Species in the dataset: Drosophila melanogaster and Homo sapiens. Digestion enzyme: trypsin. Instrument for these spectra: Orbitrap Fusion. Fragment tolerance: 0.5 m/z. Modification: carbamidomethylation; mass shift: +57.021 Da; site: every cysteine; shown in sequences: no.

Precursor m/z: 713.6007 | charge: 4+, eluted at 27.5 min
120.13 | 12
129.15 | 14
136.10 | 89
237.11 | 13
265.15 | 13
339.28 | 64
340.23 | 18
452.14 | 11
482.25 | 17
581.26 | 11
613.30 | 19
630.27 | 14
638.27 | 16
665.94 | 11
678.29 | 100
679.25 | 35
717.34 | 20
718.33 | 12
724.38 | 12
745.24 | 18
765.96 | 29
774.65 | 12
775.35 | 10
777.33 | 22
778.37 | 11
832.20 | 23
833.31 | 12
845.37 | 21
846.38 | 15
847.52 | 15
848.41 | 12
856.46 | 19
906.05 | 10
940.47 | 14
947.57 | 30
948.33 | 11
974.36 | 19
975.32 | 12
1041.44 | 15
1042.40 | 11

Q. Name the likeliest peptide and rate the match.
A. RNDDEDSPNKLYTYVTYVPVSTFK
Chance of being right: 99%

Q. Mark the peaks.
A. 120.13: imm. F, 136.10: imm. Y, 482.25: y4, 581.26: y5, 630.27: b5, 678.29: y6, 679.25: y6 M+1, 724.38: b12²⁺, 745.24: b6, 765.96: b13-H2O²⁺, 774.65: b13²⁺, 777.33: y7, 778.37: y7 M+1, 832.20: b7, 833.31: b7 M+1, 847.52: b14-H2O²⁺ or b22-H2O³⁺, 856.46: b14²⁺, 906.05: b15²⁺, 940.47: y8, 947.57: b16-H2O²⁺, 1041.44: y9, 1042.40: y9 M+1